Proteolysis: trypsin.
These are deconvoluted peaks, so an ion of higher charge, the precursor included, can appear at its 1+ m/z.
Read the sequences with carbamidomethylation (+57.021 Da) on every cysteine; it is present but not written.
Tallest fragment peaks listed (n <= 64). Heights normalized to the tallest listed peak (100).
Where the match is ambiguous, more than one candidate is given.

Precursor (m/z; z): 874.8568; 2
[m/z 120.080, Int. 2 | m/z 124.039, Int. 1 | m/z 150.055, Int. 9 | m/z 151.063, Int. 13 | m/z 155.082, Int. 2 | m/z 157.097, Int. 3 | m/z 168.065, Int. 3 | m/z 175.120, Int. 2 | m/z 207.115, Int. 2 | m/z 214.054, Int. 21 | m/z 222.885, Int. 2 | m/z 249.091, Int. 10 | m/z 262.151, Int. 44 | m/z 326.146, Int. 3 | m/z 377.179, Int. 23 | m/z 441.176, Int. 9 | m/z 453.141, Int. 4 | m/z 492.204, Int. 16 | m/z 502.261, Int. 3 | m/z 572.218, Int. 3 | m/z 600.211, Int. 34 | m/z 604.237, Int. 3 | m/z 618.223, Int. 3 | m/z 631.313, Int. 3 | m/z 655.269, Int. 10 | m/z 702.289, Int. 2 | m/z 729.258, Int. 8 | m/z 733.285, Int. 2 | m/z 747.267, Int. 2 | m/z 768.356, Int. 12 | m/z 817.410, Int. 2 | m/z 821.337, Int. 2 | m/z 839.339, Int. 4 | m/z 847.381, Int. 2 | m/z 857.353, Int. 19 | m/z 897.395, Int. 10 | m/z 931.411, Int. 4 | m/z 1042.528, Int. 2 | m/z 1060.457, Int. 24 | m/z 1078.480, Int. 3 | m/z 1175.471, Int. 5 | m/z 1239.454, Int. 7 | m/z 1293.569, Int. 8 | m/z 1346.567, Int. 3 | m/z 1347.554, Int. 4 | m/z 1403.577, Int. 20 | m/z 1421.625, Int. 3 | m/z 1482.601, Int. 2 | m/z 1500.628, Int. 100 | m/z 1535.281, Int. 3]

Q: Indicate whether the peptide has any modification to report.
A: Yes, the peptide bears oxidation on M2 and deamidation on N12.

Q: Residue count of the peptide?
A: It has 15 residues.

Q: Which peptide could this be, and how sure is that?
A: TM(ox)PGGNDYELYN(deam)DSR
Certainty: 99%

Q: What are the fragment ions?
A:
155.082: PG internal
175.120: y1
249.091: b2
262.151: y2
326.146: PGGN internal
377.179: y3
441.176: PGGND internal
492.204: y4
604.237: PGGNDY internal
655.269: y5
702.289: y12^2
768.356: y6
897.395: y7
1060.457: y8
1175.471: y9
1346.567: y11
1403.577: y12
1482.601: y13-18
1500.628: y13

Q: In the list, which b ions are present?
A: b2.

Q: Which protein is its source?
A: Phosphomannomutase (LOC113508098, A0A7E5X131, Trichoplusia ni), residues 213 to 227.

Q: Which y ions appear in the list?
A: y1, y2, y3, y4, y5, y6, y7, y8, y9, y11, y12 and y13.